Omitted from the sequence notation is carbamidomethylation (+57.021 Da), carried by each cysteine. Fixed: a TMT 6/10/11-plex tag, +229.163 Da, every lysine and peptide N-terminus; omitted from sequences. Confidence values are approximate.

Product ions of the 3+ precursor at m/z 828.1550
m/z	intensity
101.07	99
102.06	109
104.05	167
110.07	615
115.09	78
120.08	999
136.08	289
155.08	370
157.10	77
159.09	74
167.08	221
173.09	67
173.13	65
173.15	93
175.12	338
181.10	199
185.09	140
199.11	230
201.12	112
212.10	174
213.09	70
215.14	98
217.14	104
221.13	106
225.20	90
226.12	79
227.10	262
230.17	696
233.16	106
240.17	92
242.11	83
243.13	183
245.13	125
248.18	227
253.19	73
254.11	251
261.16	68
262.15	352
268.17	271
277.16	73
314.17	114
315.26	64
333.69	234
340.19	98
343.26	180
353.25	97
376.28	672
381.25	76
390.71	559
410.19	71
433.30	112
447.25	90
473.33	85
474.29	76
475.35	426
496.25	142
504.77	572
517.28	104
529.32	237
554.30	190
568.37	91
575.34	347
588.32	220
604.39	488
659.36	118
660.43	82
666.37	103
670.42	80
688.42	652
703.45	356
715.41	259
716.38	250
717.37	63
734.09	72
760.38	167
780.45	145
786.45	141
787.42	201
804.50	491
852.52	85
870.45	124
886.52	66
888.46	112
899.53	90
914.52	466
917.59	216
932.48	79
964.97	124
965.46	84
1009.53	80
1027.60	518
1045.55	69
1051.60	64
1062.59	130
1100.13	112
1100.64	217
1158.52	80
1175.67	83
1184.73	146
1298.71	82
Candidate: PFTIPELPSSPGLITVEVK
P(correct): 0.99
Modified residues: only the fixed ones; Elemental formula: C111[13C]8H194N22[15N]2O32; Calculated monoisotopic mass: 2481.4500 Da; Matched intensity: 38%; Backbone bonds with an ion: 12 of 18; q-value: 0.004; Residues the ladder does not order: P1-F2, P5-E6, P8-S10, P11-L13
Peaks accounted for: 102.06 -> immonium E; 120.08 -> immonium F; 230.17 -> cleaved tag; 242.11 -> internal SPG; 268.17 -> internal PGL; 340.19 -> internal IPE; 376.28 -> y1; 381.25 -> internal PGLI; 474.29 -> b2; 475.35 -> y2; 575.34 -> b3; 604.39 -> y3; 660.43 -> a4; 670.42 -> b4-H2O; 688.42 -> b4; 703.45 -> y4; 804.50 -> y5; 914.52 -> b6; 917.59 -> y6; 1027.60 -> b7; 1184.73 -> y9; 1298.71 -> b10

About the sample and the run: Source species: Canis lupus familiaris. Recorded for this sample: material: cerebrospinal fluid; multiplexed groups: intervertebral disc herniation and healthy control, with pooled internal standard. Digestion enzyme: trypsin. Spectra from Q Exactive Plus.